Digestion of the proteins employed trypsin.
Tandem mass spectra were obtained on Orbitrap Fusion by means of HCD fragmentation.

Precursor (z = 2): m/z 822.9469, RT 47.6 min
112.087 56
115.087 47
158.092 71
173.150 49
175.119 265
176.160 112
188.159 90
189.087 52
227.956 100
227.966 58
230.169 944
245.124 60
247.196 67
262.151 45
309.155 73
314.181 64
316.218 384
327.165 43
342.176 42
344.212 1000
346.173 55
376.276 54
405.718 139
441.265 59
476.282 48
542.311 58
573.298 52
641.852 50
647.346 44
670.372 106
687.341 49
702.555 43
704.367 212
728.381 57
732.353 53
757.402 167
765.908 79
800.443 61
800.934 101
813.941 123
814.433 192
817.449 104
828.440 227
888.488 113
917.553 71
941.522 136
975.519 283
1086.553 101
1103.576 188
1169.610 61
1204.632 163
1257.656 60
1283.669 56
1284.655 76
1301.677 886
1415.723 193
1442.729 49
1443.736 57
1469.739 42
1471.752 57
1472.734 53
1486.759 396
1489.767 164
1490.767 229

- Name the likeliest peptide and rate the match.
  [TMT6plex]-NPTQSAIGGNLTSR (prob. 0.99)

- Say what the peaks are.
  344.21  b1
230.17  tag ion
1301.68  y13
316.22  a1
975.52  y10
175.12  y1
828.44  b6
704.37  y7
814.43  p-NH3++
1103.58  y11
757.40  b5
1204.63  y12
941.52  b7
813.94  p-H2O++
888.49  y9
670.37  b4
817.45  y8
1086.55  y11-NH3
1284.66  y13-NH3
309.16  internal PTQ-H2O
158.09  y1-NH3
1169.61  b10
800.44  a6
245.12  y2-NH3
441.27  b2
542.31  b3
1283.67  y13-H2O
112.09  Imm-R-NH3
346.17  y3-NH3
573.30  y5-NH3
189.09  internal TS
687.34  y7-NH3
476.28  y4
262.15  y2
647.35  y6
327.17  internal PTQ
342.18  internal IGGN

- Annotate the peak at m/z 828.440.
  The peak at m/z 828.440 is assigned to b6, which represents the first 6 residues (NPTQSA), charge 1+.